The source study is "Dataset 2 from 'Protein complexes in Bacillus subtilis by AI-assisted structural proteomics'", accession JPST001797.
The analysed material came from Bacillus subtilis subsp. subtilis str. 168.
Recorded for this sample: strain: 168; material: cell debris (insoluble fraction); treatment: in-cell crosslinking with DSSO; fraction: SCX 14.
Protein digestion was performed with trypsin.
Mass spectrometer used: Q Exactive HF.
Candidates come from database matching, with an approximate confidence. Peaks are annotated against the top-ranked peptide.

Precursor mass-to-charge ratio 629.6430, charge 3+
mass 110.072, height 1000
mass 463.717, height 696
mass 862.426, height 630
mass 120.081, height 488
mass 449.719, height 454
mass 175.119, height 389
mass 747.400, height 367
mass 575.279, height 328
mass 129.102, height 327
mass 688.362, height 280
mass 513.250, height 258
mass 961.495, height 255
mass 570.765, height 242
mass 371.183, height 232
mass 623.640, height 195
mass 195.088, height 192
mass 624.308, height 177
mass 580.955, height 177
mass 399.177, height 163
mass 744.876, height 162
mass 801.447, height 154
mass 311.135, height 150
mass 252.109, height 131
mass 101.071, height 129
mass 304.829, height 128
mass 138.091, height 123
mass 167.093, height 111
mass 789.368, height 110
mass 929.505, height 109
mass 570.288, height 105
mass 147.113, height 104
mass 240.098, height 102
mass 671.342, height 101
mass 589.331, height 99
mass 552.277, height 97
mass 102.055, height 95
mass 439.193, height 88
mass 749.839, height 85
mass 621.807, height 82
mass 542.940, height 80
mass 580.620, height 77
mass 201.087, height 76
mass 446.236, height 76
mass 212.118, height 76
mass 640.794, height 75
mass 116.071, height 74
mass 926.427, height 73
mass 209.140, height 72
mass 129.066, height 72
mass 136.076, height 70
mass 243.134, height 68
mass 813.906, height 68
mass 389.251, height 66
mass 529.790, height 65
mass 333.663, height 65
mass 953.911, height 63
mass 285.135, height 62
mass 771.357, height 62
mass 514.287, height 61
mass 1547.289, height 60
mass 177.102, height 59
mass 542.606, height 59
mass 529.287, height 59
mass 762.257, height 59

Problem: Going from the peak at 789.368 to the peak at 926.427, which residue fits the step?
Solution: gap=137.059; residue=histidine (H); residue mass=137.059

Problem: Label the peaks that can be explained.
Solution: y1 = 175.119 | y3 = 389.251 | y5 = 589.331 | y7 = 747.400 | y8 = 862.426 | y9 = 961.495 | y12(2+) = 621.807 | y13(2+) = 671.342 | y14(2+) = 744.876 | y15(3+) = 542.606 | y17(3+) = 580.620 | b4 = 399.177 | b8 = 789.368 | b9 = 926.427 | b9(2+) = 463.717 | b10(2+) = 513.250 | b11(2+) = 570.765 | b15(2+) = 749.839 | b8-H2O = 771.357 | b13-H2O(2+) = 640.794 | a2 = 177.102 | a4 = 371.183 | precursor-H2O(3+) = 623.640 | internal GH-CO = 167.093 | internal GH = 195.088 | internal AE = 201.087 | internal EI = 243.134 | internal GGH = 252.109 | internal HF = 285.135 | Imm-E = 102.055 | Imm-H = 110.072 | Imm-F = 120.081 | y15(3+) 13C = 542.940

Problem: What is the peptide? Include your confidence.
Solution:
- FGGHFVSGHVDGTAEITR (99%)